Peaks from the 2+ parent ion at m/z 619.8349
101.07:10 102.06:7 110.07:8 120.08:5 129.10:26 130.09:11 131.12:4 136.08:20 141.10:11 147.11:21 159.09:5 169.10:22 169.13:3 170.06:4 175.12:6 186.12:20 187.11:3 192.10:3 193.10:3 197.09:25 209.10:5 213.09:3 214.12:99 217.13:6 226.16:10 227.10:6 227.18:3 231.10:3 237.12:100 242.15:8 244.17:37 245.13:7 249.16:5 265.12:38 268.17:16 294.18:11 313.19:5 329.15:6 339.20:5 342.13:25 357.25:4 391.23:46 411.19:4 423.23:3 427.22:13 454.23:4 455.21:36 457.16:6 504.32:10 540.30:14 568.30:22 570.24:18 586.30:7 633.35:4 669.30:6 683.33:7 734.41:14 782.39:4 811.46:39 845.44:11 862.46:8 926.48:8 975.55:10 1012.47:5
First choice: VNVDPEDLIPK (confidence 99%)
Chemical formula: C55H91N13O19
Calculated monoisotopic mass: 1237.6554 Da
Precursor error: -0.1 ppm
Share of listed intensity explained: 45%
Bonds covered: 6 of 10
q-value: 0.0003
Protein match: Ribosome biogenesis protein BOP1 (BOP1, Q14137)
Residues: 381-391
Taxon: Homo sapiens
Peak assignments: 147.11 y_1; 244.17 y_2; 357.25 y_3; 811.46 y_7; 926.48 y_8; 214.12 b_2; 313.19 b_3; 129.10 y_1-18; 130.09 y_1-17; 226.16 y_2-18; 197.09 b_2-17; 411.19 b_4-17; 186.12 a_2; 329.15 NVD internal; 342.13 DPE internal; 455.21 PEDL internal; 457.16 DPED internal; 568.30 PEDLI internal; 102.06 immonium E

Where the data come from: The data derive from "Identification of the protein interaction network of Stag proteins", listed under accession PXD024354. The sample was taken from Homo sapiens. Sample conditions: strain: HCT116 RAD21-mAID-mClover OsTIR1; material: chromatin-bound protein immunoprecipitate. The proteins were cleaved with trypsin. Spectra from Q Exactive. Fragment peaks have been charge-reduced to 1+ wherever their charge could be determined.